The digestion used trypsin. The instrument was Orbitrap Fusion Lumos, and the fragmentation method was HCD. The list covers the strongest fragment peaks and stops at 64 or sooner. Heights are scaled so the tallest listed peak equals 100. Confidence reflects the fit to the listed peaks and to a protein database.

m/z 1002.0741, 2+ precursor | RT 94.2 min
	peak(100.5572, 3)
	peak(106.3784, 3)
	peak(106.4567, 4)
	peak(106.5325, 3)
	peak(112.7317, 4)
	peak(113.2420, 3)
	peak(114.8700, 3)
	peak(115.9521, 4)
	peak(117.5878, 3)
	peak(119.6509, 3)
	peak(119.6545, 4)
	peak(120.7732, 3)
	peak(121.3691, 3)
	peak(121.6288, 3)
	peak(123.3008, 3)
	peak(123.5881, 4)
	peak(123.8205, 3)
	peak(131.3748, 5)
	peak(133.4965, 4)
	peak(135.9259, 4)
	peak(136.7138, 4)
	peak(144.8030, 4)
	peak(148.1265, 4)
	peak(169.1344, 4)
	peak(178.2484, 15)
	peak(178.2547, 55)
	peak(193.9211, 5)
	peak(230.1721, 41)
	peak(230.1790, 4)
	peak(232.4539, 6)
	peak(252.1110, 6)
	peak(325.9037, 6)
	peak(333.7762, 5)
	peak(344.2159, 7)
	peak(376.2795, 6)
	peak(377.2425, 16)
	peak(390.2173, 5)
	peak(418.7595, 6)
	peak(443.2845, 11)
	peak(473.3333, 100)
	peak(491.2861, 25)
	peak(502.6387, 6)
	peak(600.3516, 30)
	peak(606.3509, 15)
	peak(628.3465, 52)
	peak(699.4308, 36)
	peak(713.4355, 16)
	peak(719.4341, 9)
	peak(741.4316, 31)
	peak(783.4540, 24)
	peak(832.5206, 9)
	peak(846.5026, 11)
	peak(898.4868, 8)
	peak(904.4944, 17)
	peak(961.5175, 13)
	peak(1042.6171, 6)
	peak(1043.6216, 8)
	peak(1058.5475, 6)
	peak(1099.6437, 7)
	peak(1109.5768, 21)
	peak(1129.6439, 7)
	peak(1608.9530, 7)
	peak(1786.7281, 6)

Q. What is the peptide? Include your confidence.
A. [TMT6plex]-FNHLYGPVFPEPK[TMT6plex], 99%

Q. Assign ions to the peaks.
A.
m/z 473.3333: y2
m/z 628.3465: b3
m/z 230.1721: whole tag
m/z 699.4308: y4
m/z 741.4316: b4
m/z 600.3516: a3
m/z 491.2861: b2
m/z 904.4944: b5
m/z 713.4355: a4
m/z 377.2425: b1
m/z 961.5175: b6
m/z 846.5026: y5
m/z 1099.6437: y8
m/z 376.2795: y1
m/z 252.1110: NH internal
m/z 1042.6171: y7

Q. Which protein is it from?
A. Tryptophan--tRNA ligase (Dhaf_3426, B8FPL2), residues 168 to 180.

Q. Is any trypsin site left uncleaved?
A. There are none.